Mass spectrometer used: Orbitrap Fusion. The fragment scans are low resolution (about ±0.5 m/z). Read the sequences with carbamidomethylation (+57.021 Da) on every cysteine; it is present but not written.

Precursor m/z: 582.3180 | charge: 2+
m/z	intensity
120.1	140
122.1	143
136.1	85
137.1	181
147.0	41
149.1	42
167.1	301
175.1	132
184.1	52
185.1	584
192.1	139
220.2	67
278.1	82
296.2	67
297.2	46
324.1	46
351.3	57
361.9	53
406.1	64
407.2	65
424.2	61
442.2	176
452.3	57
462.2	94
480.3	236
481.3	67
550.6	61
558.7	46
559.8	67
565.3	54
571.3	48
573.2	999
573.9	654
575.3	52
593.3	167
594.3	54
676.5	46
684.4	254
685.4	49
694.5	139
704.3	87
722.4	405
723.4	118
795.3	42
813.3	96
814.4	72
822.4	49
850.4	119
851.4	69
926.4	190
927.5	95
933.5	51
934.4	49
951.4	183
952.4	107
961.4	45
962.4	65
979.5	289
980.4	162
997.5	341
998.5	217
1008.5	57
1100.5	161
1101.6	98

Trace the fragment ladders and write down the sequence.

The precursor at m/z 582.3180 with charge 2+ has a neutral mass of 1162.621 Da.

y ladder, starting at 19.018 for water plus a proton, read from the C-terminus:
y ion 185.1: +166.1 = an unassigned stretch
y ion 442.2: +257.1 = possibly A + W, or C(+57.02) + P, or E + K/Q, or R + T
y ion 571.3: +129.1 = E
y ion 684.4: +113.1 = L/I
y ion 813.3: +128.9 = E
y ion 926.4: +113.1 = L/I
y ion 997.5: +71.1 = A
Gap from the last y ion to MH+: 166.1 = an unassigned stretch

b series, read from the N-terminus, starting from a proton (1.007):
b ion 351.3: +350.3 = an unassigned stretch
b ion 480.3: +129.0 = E
b ion 593.3: +113.0 = L/I
b ion 722.4: +129.1 = E
b ion 850.4: +128.0 = K/Q
b ion 979.5: +129.1 = E
Gap from the last b ion to MH+ - H2O: 166.1 = an unassigned stretch

What the steps support is [gap 166.1]ALELE(K/Q)E[gap 166.1]; they leave the rest open. Each L may be isoleucine.

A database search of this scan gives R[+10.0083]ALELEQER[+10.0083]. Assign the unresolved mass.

- R[+10.0083]: calculated 166.109, observed 166.1
- R[+10.0083]: calculated 166.109, observed 166.1
Total: 1162.621 Da calculated, 1162.621 Da from the precursor.

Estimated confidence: very strong, 99%
What each peak is:
ion	m/z
y(1)-H2O	167.1
y(1)	185.1
b(2)-H2O	220.2
y(2)-H2O	296.2
b(3)	351.3
y(6)^2	407.2
y(3)-H2O	424.2
y(3)	442.2
a(4)	452.3
b(4)-H2O	462.2
b(4)	480.3
b(4) M+1	481.3
a(5)	565.3
y(4)	571.3
parent-H2O^2	573.2
b(5)-H2O	575.3
b(5)	593.3
b(5) M+1	594.3
y(5)	684.4
y(5) M+1	685.4
b(6)-H2O	704.3
b(6)	722.4
b(6) M+1	723.4
y(6)-H2O	795.3
y(6)	813.3
b(7)	850.4
b(7) M+1	851.4
y(7)	926.4
y(7) M+1	927.5
b(8)-H2O	961.4
b(8)-NH3	962.4
b(8)	979.5
y(8)	997.5
y(8) M+1	998.5